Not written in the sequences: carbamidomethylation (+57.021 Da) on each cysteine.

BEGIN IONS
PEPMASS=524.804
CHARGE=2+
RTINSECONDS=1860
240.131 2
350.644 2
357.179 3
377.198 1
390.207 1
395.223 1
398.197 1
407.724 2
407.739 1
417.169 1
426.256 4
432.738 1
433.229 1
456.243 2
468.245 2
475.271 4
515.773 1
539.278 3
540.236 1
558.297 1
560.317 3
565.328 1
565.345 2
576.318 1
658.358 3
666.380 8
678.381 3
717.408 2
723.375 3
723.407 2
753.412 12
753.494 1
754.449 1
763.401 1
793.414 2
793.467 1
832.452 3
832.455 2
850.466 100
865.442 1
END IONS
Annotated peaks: y3+ +TFK at 395.223; y5+ +AV at 565.328; y6+ +T at 666.380; y7+ +S at 753.412; y8+ +P at 850.466; y9++ +V at 475.271; y8-H2O+ at 832.455; int(PSTAV) at 456.243
Peptide: VVPSTAVTFK [confident]
Mods: none; Elemental formula: C49H81N11O14; Intensity explained: 69%; Protein: ADAM like decysin 1 (ADAMDEC1, A0AAA9SJC3); Order not shown by the fragments: A6-V7, T8-K10

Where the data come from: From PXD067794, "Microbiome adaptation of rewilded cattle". This one is from Bos taurus. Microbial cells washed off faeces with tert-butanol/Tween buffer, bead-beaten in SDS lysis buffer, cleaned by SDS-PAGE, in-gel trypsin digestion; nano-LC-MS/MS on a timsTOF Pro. Sample details: material: feces; setting: rewilded free-ranging herd, forest and coastal foraging; extract: microbial cell protein, in-gel tryptic digest. The digest was prepared with trypsin. MS instrument: timsTOF Pro.